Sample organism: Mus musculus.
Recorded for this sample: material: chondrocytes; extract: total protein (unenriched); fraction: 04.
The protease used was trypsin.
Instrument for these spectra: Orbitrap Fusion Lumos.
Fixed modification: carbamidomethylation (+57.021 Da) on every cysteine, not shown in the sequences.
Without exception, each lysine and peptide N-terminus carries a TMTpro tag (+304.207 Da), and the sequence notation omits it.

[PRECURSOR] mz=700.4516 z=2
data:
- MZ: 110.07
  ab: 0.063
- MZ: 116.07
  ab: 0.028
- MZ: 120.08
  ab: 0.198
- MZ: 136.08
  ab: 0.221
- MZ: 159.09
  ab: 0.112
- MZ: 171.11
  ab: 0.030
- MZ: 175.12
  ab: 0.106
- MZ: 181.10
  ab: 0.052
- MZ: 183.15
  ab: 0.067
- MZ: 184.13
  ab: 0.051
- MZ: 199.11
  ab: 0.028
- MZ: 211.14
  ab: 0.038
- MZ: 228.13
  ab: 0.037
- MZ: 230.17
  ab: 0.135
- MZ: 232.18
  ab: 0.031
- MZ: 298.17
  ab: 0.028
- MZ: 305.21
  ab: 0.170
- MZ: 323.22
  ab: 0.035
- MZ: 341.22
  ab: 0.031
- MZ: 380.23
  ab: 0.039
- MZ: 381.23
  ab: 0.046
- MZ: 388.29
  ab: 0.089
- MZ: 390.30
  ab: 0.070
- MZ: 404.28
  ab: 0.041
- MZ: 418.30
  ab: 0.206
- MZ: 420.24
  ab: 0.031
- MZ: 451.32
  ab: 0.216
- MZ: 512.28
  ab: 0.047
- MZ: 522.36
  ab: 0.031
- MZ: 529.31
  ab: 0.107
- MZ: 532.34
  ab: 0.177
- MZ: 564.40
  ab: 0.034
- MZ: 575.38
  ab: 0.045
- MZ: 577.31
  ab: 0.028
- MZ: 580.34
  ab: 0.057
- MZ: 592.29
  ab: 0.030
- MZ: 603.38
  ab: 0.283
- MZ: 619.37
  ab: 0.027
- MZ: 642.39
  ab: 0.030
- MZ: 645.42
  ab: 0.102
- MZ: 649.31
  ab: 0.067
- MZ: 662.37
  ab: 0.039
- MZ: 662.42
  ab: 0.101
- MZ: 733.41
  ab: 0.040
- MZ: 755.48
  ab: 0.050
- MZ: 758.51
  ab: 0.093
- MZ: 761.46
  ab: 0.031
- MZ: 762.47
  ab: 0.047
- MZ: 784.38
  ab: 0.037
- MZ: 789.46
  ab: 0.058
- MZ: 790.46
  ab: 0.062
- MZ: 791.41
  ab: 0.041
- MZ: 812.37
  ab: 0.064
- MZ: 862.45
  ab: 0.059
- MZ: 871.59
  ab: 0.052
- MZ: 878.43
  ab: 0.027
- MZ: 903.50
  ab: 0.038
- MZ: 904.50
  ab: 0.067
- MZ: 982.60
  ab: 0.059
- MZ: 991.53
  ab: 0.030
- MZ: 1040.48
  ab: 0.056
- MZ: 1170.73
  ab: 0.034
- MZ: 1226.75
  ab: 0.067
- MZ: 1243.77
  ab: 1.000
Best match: INILIPLSGR (99%)
Modifications: only the fixed ones
Calculated monoisotopic mass: 1398.8883 Da
Error: +0.2 ppm
Explained intensity: 24%
Backbone bonds with an ion: 6 of 9
Measured neutral mass: 1398.889 Da
Identified fragments:
y1	175.12
y5	529.31
y6	642.39
y7	755.48
y9	982.60
b1	418.30
b2	532.34
b3	645.42
b4	758.51
b5	871.59
y5-NH3	512.28
a1	390.30
internal NIL	341.22
tag ion	305.21